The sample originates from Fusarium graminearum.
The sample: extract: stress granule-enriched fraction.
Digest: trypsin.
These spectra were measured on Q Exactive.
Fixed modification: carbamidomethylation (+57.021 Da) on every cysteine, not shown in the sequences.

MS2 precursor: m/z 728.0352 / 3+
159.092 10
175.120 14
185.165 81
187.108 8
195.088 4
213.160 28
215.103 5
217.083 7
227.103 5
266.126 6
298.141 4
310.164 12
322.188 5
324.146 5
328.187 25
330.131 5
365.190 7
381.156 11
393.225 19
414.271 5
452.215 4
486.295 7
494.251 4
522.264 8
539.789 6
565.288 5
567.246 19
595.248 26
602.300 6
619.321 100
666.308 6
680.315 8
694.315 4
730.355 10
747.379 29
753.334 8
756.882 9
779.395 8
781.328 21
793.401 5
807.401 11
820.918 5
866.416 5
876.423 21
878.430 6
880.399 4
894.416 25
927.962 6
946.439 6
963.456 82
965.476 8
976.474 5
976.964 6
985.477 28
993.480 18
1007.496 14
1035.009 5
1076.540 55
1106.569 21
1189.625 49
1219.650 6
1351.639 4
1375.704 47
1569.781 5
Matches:
1) LVDVDAGHWLISEQPEAFR (99%)
Chemical formula: C99H148N26O30
Theoretical neutral mass: 2181.0855 Da
Precursor error: -0.8 ppm
Residues the ladder does not order: none
Fragment matches:
mz,ion
159.092,immonium W
175.120,y(1)+
185.165,a(2)+
187.108,int VD-CO
195.088,int GH
213.160,b(2)+
215.103,int VD
217.083,int SE
227.103,int PE
266.126,int AGH
298.141,int PEA
310.164,y(5)++
322.188,y(2)+
324.146,int HW
328.187,b(3)+
330.131,int DVD
365.190,y(6)-H2O++
393.225,y(3)+
494.251,int GHWL
522.264,y(4)+
602.300,y(5)-NH3+
619.321,y(5)+
730.355,y(6)-NH3+
747.379,y(6)+
756.882,y(12)++
807.401,b(8)+
820.918,y(14)++
876.423,y(7)+
878.430,y(15)++
927.962,y(16)++
963.456,y(8)+
976.474,y(17)-H2O++
976.964,y(17)-NH3++
985.477,y(17)++
993.480,b(9)+
1035.009,y(18)++
1076.540,y(9)+
1106.569,b(10)+
1189.625,y(10)+
1219.650,b(11)+
1375.704,y(11)+
1569.781,y(13)+